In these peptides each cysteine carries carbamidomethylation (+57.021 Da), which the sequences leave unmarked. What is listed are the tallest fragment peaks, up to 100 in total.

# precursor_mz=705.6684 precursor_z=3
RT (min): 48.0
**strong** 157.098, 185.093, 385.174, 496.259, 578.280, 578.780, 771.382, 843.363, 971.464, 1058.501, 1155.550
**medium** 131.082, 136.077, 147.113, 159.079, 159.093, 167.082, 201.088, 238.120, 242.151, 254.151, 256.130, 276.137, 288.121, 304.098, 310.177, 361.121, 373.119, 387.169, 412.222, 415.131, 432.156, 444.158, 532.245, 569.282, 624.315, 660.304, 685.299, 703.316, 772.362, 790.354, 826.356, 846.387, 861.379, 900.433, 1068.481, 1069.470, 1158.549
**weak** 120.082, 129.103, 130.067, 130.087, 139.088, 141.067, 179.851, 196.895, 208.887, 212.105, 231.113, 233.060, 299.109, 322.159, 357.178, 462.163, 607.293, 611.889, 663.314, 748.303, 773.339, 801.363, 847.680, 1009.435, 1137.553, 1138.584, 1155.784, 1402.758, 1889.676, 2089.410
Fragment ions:
| m/z | ion |
|---|---|
| 147.113 | y1 |
| 310.177 | y2 |
| 496.259 | y3 |
| 624.315 | y4 |
| 771.382 | y5 |
| 900.433 | y6 |
| 971.464 | y7 |
| 1058.501 | y8 |
| 1155.550 | y9 |
| 578.280 | y9(2+) |
| 703.316 | b6 |
| 790.354 | b7 |
| 861.379 | b8 |
| 129.103 | y1-H2O |
| 130.087 | y1-NH3 |
| 607.293 | y4-NH3 |
| 1137.553 | y9-H2O |
| 569.282 | y9-H2O(2+) |
| 685.299 | b6-H2O |
| 843.363 | b8-H2O |
| 131.082 | int AS-CO |
| 141.067 | int AS-H2O |
| 157.098 | int PS-CO |
| 159.079 | int AS |
| 167.082 | int PS-H2O |
| 185.093 | int PS |
| 201.088 | int EA |
| 238.120 | int PSA-H2O |
| 242.151 | int LQ |
| 256.130 | int PSA |
| 276.137 | int FQ |
| 288.121 | int EAS |
| 361.121 | int CEA |
| 385.174 | int PSAE |
| 532.245 | int PSAEF |
| 660.304 | int PSAEFQ |
| 120.082 | imm. F |
| 136.077 | imm. Y |
| 159.093 | imm. W |
| 578.780 | y9(2+) 13C |
Ranked matches:
- TLQCEASAVPSAEFQWYK (99%)
PTMs: only the fixed ones
Molecular formula: C95H139N23O30S
Monoisotopic mass: 2113.9779 Da
Source protein: Neurotrimin (NTM, Q9P121)
Protein positions: 240-257
Precursor neutral mass: 2113.983 Da

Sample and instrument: In terms of species, the sample is from Homo sapiens. Peptides were fragmented with HCD.